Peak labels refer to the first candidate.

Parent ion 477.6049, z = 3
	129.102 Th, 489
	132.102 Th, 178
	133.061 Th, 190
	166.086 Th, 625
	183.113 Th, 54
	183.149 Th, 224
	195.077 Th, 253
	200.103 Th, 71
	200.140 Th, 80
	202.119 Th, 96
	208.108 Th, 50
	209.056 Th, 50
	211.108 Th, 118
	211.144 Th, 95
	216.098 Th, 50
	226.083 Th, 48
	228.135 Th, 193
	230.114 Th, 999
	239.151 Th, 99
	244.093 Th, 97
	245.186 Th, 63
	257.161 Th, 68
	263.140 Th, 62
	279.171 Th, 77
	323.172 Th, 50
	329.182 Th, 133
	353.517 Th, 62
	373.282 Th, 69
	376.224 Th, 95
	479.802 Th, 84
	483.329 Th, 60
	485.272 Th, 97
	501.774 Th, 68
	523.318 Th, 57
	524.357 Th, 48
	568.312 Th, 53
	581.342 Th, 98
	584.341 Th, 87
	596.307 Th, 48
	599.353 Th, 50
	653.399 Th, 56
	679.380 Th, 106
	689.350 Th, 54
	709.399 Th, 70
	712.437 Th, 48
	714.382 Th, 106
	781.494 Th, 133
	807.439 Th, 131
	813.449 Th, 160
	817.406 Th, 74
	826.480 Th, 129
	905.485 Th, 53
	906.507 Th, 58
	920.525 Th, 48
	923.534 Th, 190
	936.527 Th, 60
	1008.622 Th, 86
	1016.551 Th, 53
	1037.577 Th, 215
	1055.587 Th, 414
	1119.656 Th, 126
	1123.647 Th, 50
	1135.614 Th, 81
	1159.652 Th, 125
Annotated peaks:
y1+ +F: 166.086
y2+ +L: 279.171
y3+ +P: 376.224
b2+ +TQ: 230.114
b3+ +V: 329.182
b6+ +QKE: 714.382
b7+ +V: 813.449
b9+ +KN: 1055.587
b5-NH3+: 568.312
b8-H2O+: 923.534
b9-H2O+: 1037.577
b10-NH3+: 1135.614
a2+: 202.119
int(VQKE): 485.272
Best hit: TQVQKEVKNPLF
Chance of being right: 0.99
Modified residues: none
Elemental formula: C65H107N17O19
Monoisotopic mass: 1429.7929 Da
Precursor mass error: -0.0 ppm
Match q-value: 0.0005
Species: Caenorhabditis elegans
Neutral mass: 1429.793 Da

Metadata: The material is from Caenorhabditis elegans. The digesting enzyme was chymotrypsin.